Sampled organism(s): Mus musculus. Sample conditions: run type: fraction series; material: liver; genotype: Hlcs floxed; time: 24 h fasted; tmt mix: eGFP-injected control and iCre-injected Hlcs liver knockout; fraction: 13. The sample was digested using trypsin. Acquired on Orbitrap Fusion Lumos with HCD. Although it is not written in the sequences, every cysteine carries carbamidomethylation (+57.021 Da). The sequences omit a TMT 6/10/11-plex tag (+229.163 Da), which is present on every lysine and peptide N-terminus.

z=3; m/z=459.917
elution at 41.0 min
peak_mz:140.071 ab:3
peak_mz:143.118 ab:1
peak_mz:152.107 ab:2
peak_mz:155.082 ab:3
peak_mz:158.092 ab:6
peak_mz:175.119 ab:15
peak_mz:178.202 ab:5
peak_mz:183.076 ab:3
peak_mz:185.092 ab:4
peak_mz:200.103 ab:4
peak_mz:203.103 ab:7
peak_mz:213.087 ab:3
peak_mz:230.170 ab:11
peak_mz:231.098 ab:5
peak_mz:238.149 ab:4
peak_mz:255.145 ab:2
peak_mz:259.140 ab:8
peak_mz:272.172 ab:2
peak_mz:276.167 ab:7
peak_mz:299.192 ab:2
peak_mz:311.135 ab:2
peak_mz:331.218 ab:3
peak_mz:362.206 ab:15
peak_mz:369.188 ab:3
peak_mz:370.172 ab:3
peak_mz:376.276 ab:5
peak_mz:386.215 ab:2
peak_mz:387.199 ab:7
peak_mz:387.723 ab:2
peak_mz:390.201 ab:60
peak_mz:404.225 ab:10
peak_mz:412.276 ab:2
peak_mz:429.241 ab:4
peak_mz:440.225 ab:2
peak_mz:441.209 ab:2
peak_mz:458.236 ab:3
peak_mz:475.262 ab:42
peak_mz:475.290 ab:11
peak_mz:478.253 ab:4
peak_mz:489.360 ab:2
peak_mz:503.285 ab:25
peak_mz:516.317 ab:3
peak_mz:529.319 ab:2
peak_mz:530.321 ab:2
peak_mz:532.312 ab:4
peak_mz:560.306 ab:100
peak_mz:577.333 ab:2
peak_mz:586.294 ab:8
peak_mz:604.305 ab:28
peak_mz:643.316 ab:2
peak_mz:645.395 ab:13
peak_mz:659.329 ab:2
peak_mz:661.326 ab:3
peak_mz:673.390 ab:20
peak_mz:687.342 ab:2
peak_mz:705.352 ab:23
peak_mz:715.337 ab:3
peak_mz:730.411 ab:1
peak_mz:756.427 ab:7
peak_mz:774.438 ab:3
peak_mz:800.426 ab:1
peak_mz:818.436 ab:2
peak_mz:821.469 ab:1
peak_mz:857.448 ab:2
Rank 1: CLGLTEAQTR (confidence 99%)
Modified residues: only the fixed ones
Theoretical neutral mass: 1376.7285 Da
Backbone bonds with an ion: 9 of 9
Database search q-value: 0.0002
Protein's organism: Mus musculus
Observed mass: 1376.729 Da
Peaks accounted for: y(1)-NH3 (158.092) | y(1) (175.119) | int(AQ) (200.103) | int(TE-CO) (203.103) | int(TE-H2O) (213.087) | intact tag (230.170) | int(TE) (231.098) | y(2)-NH3 (259.140) | y(2) (276.167) | a(1) (362.206) | y(3)-H2O (386.215) | y(3)-NH3 (387.199) | b(1) (390.201) | y(3) (404.225) | y(4)-NH3 (458.236) | y(4) (475.262) | a(2) (475.290) | b(2) (503.285) | a(3) (532.312) | b(3) (560.306) | y(5)-H2O (586.294) | y(5) (604.305) | a(4) (645.395) | b(4) (673.390) | y(6)-H2O (687.342) | y(6) (705.352) | b(5)-H2O (756.427) | b(5) (774.438) | y(7)-H2O (800.426) | y(7) (818.436) | y(8)-H2O (857.448)